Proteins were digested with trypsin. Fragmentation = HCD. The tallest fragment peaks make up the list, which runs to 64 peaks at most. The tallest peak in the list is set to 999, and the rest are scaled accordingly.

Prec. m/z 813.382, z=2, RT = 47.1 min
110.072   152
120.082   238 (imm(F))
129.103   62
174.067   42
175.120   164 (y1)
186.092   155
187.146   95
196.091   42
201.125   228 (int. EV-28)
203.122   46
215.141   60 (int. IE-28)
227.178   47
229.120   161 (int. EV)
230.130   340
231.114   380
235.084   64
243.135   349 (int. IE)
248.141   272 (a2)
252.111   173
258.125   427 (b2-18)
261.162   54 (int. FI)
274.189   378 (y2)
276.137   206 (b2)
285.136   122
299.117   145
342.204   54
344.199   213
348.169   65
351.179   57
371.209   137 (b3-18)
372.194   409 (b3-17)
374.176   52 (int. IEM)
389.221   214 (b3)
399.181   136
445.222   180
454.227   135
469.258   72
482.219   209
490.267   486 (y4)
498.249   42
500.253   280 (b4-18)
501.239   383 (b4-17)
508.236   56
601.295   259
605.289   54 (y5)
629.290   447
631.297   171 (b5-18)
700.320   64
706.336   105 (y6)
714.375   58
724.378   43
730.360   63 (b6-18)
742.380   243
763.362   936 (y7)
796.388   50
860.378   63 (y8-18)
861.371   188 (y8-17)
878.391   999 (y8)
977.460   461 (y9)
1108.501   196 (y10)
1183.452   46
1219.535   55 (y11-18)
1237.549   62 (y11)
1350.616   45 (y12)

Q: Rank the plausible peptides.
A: QFIEMVN[+0.9840]GTDSEVR, 99%

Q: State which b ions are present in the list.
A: b2 and b3.

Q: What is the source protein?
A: Ran-binding protein 9 (RANBP9, Q96S59), residues 448 to 461.

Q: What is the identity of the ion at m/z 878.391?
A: m/z 878.391 is labelled y8, which refers to the last 8 residues (NGTDSEVR), charge 1+.

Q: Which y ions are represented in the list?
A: y1, y2, y4, y5, y6, y7, y8, y9, y10, y11 and y12.